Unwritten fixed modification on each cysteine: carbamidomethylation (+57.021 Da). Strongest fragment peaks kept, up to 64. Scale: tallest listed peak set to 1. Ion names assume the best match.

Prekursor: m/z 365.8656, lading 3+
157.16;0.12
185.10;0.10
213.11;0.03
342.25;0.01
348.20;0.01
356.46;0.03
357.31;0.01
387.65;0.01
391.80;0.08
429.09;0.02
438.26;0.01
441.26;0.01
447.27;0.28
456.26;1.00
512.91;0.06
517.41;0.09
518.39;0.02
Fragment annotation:
391.80: y6(2+)
456.26: y7(2+)
512.91: y8(2+)
185.10: b2
447.27: y7-H2O(2+)
157.16: a2
First choice: AIESYWAKK
Confidence: 0.99
Competing matches: none in contention
Modifications: none; Chemical formula: C52H78N12O14; Calculated monoisotopic mass: 1094.5760 Da; Mass error: -1.0 ppm; Share of listed intensity explained: 86%; Bonds covered: 3 of 8; Species: Staphylococcus aureus; Neutral mass: 1094.575 Da; Order taken from the database: S4-K9

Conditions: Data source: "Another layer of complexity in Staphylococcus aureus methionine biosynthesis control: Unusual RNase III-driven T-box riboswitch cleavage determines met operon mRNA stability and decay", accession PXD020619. The material is from Staphylococcus aureus subsp. aureus str. Newman. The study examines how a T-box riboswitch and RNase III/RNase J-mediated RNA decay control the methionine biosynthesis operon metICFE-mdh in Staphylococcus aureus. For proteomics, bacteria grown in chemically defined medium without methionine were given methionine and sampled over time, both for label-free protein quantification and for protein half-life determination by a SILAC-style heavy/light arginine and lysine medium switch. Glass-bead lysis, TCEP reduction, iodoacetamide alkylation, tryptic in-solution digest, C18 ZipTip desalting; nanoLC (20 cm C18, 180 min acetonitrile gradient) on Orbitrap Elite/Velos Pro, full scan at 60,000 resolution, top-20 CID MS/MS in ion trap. The sample: strain: Newman; material: cells; medium: chemically defined medium without methionine; treatment: methionine addition after methionine deprivation; dose: 10 mM methionine. The enzyme used for digestion was trypsin. Low-resolution MS/MS; allow 0.5 m/z on fragment masses.